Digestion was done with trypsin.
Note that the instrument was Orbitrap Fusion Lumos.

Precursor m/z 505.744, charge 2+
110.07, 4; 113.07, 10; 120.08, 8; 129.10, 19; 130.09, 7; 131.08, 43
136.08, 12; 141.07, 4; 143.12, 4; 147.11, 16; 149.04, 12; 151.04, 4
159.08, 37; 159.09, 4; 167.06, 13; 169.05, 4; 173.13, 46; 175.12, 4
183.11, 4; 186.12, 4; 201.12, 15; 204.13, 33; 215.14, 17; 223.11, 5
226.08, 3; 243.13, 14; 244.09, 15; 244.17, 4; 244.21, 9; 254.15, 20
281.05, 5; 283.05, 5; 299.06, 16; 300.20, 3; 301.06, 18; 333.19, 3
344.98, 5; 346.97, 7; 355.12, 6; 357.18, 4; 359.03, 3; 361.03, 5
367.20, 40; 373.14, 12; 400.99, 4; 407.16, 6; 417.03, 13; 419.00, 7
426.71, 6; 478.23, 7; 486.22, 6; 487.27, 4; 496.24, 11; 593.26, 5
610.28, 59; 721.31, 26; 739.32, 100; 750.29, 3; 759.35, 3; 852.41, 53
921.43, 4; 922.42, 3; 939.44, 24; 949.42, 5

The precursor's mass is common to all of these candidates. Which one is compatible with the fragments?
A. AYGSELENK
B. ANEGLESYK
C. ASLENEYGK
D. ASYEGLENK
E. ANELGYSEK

C, namely ASLENEYGK. Matched b and y fragment ions: 2 for A, 2 for B, 10 for C, 5 for D and 2 for E.

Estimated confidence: very high, 99%
Ions assigned: y1-H2O 129.10; y1-NH3 130.09; a2 131.08; Imm-Y 136.08; b2-H2O 141.07; y1 147.11; b2 159.08; int(SL-CO) 173.13; int(SL-H2O) 183.11; y2-H2O 186.12; int(SL) 201.12; y2 204.13; int(LE-CO) 215.14; int(EN-H2O) 226.08; int(LE) 243.13; int(EN) 244.09; a3 244.17; b3-H2O 254.15; int(ENE-H2O) 355.12; int(LEN) 357.18; y3 367.20; int(ENE) 373.14; int(NEY) 407.16; y7++ 426.71; y4-H2O 478.23; int(LENE) 486.22; y4 496.24; y5-NH3 593.26; y5 610.28; y6-H2O 721.31; y6 739.32; y7 852.41; y8-H2O 921.43; y8-NH3 922.42; y8 939.44